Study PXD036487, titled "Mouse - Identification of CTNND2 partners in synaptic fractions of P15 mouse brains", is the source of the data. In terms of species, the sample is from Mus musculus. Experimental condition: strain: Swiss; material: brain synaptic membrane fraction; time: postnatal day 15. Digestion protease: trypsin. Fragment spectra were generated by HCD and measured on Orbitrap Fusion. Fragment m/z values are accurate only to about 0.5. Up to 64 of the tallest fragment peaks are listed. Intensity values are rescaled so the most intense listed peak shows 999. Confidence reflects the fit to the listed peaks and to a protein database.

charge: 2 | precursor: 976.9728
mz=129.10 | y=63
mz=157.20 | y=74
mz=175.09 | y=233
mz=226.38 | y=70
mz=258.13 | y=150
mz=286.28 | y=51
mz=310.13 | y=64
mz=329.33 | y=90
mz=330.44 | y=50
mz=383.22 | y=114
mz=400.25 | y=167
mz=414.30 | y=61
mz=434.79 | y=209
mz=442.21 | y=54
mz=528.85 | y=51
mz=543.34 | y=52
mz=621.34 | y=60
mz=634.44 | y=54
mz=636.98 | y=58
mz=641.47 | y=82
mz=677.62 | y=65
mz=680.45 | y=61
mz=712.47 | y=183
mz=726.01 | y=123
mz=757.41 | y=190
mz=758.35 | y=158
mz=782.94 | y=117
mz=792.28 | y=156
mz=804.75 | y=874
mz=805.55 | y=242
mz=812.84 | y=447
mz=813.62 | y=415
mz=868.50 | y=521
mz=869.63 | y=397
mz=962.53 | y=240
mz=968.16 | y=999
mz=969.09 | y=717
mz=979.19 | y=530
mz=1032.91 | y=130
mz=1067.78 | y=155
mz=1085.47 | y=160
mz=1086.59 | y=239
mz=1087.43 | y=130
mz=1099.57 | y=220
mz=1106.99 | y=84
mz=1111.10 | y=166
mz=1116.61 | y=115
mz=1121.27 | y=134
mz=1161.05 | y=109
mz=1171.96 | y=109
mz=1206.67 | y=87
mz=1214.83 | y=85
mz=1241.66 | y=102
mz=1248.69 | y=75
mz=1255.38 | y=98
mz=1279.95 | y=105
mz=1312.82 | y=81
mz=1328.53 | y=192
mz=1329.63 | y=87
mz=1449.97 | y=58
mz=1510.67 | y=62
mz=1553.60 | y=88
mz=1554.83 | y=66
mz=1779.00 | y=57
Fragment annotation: 157.20 -> y1-H2O | 175.09 -> y1 | 258.13 -> b2 | 286.28 -> y2-NH3 | 329.33 -> b3 | 383.22 -> y3-NH3 | 400.25 -> y3 | 621.34 -> b12++ | 636.98 -> y11++ | 680.45 -> y12++ | 712.47 -> y6 | 812.84 -> y15++ | 868.50 -> y7 | 968.16 -> precursor-H2O++ | 1085.47 -> b11 | 1241.66 -> b12 | 1328.53 -> b13 | 1329.63 -> b13 iso1 | 1510.67 -> y14-NH3 | 1553.60 -> b15 | 1779.00 -> b17
Possible peptides:
1. AWAPPASSMADRSPQPQR | 0.99
Elemental formula: C83H129N27O26S; Bonds covered: 9 of 17; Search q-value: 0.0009; Organism: Mus musculus; Residues the ladder does not order: A1-W2, P4-A6, S8-D11, P14-Q15, P16-Q17